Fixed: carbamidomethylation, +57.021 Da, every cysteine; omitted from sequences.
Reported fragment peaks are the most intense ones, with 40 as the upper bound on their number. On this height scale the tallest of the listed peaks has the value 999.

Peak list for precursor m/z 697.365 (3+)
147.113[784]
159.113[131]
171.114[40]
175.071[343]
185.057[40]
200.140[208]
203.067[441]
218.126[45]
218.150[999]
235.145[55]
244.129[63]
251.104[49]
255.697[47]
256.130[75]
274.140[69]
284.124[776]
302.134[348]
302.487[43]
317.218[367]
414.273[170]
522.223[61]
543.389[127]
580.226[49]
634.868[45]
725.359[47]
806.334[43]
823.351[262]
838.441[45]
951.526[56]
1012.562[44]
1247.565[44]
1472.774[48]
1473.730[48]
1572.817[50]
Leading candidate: DSVYDKDVRPGEADLIVAK 99%
Calculated mass: 2089.0691 Da; Intensity explained: 85%; Cleavages seen: 9 of 18; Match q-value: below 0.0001; Precursor neutral mass: 2089.073 Da
Interpreted peaks:
147.113[784] [y1]
159.113[131] [y3^2]
171.114[40] [internal-VA]
175.071[343] [a2]
185.057[40] [b2-18]
200.140[208] [y2-18]
203.067[441] [b2]
218.126[45] [unknown]
218.150[999] [y2]
235.145[55] [unknown]
244.129[63] [internal-DK]
251.104[49] [unknown]
255.697[47] [unknown]
256.130[75] [unknown]
274.140[69] [a3]
284.124[776] [b3-18]
302.134[348] [b3]
302.487[43] [unknown]
317.218[367] [y3]
414.273[170] [unknown]
522.223[61] [internal-YDKD]
543.389[127] [y5]
580.226[49] [b5]
634.868[45] [unknown]
725.359[47] [unknown]
806.334[43] [unknown]
823.351[262] [b7]
838.441[45] [unknown]
951.526[56] [unknown]
1012.562[44] [y10]
1247.565[44] [unknown]
1472.774[48] [unknown]
1473.730[48] [unknown]
1572.817[50] [unknown]

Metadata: The analysed material came from Microbacterium sp. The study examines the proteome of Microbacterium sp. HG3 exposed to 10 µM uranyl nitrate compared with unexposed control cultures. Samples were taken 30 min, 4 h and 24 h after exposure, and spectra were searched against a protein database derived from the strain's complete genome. Conditions of this sample: strain: HG3. The digest was prepared with trypsin. The instrument used was Q Exactive HF.